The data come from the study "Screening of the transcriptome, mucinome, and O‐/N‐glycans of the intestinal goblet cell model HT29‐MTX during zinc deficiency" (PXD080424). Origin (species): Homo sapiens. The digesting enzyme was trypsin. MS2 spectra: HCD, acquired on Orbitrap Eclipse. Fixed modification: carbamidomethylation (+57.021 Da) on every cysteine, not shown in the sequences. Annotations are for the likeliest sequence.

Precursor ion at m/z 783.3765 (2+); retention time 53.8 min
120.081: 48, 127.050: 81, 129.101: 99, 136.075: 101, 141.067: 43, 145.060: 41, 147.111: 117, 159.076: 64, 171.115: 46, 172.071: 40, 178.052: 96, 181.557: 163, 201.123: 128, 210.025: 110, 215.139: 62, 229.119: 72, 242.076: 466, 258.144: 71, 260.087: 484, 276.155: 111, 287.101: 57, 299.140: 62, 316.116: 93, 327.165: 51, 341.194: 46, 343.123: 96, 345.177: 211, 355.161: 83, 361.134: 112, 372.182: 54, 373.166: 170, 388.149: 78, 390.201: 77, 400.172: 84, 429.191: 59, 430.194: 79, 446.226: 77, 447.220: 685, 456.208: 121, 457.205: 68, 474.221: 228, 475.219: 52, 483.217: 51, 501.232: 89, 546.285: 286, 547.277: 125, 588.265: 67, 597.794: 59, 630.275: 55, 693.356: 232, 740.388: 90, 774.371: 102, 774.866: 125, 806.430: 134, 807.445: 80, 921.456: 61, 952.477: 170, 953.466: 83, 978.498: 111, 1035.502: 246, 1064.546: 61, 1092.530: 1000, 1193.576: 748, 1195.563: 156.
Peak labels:
147.111	y1 +K
276.155	y2 +E
390.201	y3 +N
447.220	y4 +G
546.285	y5 +V
693.356	y6 +F
806.430	y7 +L
921.456	y8 +D
978.498	y9 +G
1035.502	y10 +G
1092.530	y11 +G
1193.576	y12 +T
145.060	b2 +GS
260.087	b3 +D
373.166	b4 +L
474.221	b5 +T
588.265	b7 +GG
129.101	y1-H2O
258.144	y2-H2O
372.182	y3-H2O
430.194	y4-NH3
127.050	b2-H2O
242.076	b3-H2O
355.161	b4-H2O
456.208	b5-H2O
345.177	a4
446.226	a5
774.371	parent-H2O 2+
774.866	parent-NH3 2+
141.067	int(TG-H2O)
159.076	int(TG)
172.071	int(GN)
201.123	int(DL-CO)
215.139	int(LT)
229.119	int(DL)
120.081	immonium F
ID: GSDLTGGGDLFVGNEK (prob. 0.99)
Theoretical neutral mass: 1564.7369 Da
Cleavages seen: 14 of 15
From protein: Keratin, type I cytoskeletal 20 (KRT20, P35900)
Position in protein: 56-71
Organism: Homo sapiens
Measured neutral mass: 1564.738 Da
Specificity: one end was not made by the enzyme
Residues whose order the peaks leave open: G1-S2